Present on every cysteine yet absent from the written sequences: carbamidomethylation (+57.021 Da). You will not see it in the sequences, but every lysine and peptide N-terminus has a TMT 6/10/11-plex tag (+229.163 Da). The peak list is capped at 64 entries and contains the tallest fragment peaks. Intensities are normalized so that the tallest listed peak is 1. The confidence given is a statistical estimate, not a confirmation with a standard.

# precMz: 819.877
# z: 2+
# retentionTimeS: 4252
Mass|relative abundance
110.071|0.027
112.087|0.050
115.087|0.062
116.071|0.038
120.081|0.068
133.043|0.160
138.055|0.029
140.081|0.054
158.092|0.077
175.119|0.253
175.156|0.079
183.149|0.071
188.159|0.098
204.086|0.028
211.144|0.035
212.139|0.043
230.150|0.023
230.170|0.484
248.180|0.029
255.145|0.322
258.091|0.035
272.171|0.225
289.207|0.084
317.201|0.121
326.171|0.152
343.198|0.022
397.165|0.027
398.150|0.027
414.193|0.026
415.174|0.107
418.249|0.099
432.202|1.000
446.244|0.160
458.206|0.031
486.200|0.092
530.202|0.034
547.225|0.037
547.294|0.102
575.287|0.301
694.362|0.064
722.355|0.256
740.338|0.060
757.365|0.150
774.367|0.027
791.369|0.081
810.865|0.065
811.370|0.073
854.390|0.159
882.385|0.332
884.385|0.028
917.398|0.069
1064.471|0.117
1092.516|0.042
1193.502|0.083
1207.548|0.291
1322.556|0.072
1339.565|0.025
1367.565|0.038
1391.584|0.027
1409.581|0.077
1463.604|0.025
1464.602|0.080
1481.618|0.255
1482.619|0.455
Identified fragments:
175.119: y1
272.171: y2
432.202: y3
547.225: y4
757.365: y6
917.398: y7
1064.471: y8
1193.502: y9
1322.556: y10
317.201: b1
446.244: b2
575.287: b3
722.355: b4
882.385: b5
1092.516: b7
1207.548: b8
158.092: y1-NH3
255.145: y2-NH3
414.193: y3-H2O
415.174: y3-NH3
530.202: y4-NH3
740.338: y6-NH3
289.207: a1
418.249: a2
547.294: a3
694.362: a4
854.390: a5
810.865: parent-H2O++
811.370: parent-NH3++
183.149: internal PL-CO
211.144: internal PL
258.091: internal CP
326.171: internal PLD
486.200: internal CPLD
112.087: Imm-R-NH3
120.081: Imm-F
133.043: Imm-C(cam)
230.170: intact tag
What it could be:
1. SEEFCPLDCPR (very high)
PTMs: only the fixed ones
Molecular formula: C66[13C]4H108N17[15N]O23S2
Monoisotopic mass: 1637.7381 Da
Bonds covered: 9 of 10
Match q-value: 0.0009
Source protein: Fc gamma binding protein (FCGBP, A0A3Q2I7S8)
Species: Equus caballus
Order not shown by the fragments: P6-L7

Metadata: This one is from Equus caballus. Conditions of this sample: material: saliva; mixed conditions: acute abdominal disease and healthy horses with pooled internal standard. Protease for the digest: trypsin. The instrument used was Q Exactive Plus.